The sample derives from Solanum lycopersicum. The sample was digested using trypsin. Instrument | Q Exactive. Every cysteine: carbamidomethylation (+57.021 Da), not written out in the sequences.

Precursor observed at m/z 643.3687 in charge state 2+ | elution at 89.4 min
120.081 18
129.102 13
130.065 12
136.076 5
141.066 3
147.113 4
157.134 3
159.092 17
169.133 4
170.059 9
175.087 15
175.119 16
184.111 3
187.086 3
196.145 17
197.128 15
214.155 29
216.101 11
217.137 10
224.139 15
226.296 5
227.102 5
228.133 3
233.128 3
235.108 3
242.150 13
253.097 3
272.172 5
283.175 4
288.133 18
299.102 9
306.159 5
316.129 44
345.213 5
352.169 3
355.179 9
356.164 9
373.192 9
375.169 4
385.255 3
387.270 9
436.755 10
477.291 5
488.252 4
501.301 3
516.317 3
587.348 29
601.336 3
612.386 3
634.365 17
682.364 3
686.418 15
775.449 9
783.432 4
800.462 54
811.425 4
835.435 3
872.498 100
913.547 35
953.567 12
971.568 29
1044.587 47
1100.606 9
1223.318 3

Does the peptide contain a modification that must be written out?
The answer is no.

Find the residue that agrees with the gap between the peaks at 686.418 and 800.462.
The residue mass of asparagine (N) is 114.043, which matches the gap of 114.044.

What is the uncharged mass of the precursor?
The expression (m/z − 1.00728) × 2 evaluates to 1284.723 Da.

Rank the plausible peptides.
QLMINVAELVR, 0.99

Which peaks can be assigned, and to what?
175.119 y1, 214.155 a2, 224.139 b2-H2O, 242.150 b2, 355.179 b3-H2O, 356.164 b3-NH3, 373.192 b3, 387.270 y3, 516.317 y4, 587.348 y5, 634.365 prec-H2O^2+, 682.364 b6-NH3, 686.418 y6, 783.432 y7-NH3, 800.462 y7, 913.547 y8, 1044.587 y9
Likely co-fragmented peptide: WEVPYNLLPR, charge 2, m/z 643.85; its peaks: 272.172 y2, 316.129 b2, 385.255 y3, 612.386 y5, 775.449 y6, 872.498 y7, 971.568 y8, 1100.606 y9